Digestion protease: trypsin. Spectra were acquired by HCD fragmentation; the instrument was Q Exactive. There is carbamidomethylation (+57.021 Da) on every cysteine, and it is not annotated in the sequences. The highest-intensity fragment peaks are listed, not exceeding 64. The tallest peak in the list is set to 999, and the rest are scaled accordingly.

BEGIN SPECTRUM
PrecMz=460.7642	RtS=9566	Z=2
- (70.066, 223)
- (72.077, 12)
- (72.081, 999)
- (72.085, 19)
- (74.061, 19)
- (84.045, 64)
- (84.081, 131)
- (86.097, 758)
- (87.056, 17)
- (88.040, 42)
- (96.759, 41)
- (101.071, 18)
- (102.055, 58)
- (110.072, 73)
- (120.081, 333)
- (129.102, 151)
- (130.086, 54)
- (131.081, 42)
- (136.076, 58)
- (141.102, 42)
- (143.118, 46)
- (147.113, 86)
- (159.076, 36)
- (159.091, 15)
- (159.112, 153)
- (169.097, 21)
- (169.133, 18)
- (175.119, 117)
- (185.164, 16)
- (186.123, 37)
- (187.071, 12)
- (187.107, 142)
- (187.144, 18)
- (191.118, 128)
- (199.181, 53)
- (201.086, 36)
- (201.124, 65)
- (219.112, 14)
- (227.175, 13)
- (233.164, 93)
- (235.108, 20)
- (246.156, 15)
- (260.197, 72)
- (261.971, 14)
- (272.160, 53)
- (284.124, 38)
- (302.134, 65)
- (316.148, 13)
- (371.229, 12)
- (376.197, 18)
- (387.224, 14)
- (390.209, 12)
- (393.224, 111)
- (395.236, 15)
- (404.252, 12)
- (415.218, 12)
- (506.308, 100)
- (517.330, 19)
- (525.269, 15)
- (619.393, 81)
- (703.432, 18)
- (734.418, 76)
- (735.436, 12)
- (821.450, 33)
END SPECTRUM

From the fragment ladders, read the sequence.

Taking the precursor at m/z 460.7642 with its charge of 2+, we get a neutral mass of 919.514 Da.

y ions: C-terminus first, starting mass water plus a proton (19.018):
y1 175.119: +156.101 = R
y2 246.156: +71.037 = A
y3 393.224: +147.068 = F
y4 506.308: +113.084 = L/I
y5 619.393: +113.085 = L/I
y6 734.418: +115.025 = D
y7 821.450: +87.032 = S
Difference between MH+ and the last y ion: 99.07 = V

b-ion series, N-terminus onward, starting at 1.007 (a proton):
b2 187.107: +186.100 = a gap that could be S + V
b3 302.134: +115.027 = D
b4 415.218: +113.084 = L/I

The peptide matched here is VSDLIFAR; its mass is calculated as 919.513 Da. Telling L from I takes more than these masses.

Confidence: 0.99
Peaks accounted for:
72.08  Imm-V
86.10  Imm-L/I
88.04  Imm-D
120.08  Imm-F
159.11  a2+
169.10  b2-H2O+
175.12  y1+
187.11  b2+
191.12  internal FA-CO
199.18  internal LI-CO
219.11  internal FA
227.18  internal LI
246.16  y2+
284.12  b3-H2O+
302.13  b3+
316.15  internal SDL
376.20  y3-NH3+
387.22  a4+
393.22  y3+
415.22  b4+
506.31  y4+
619.39  y5+
734.42  y6+
821.45  y7+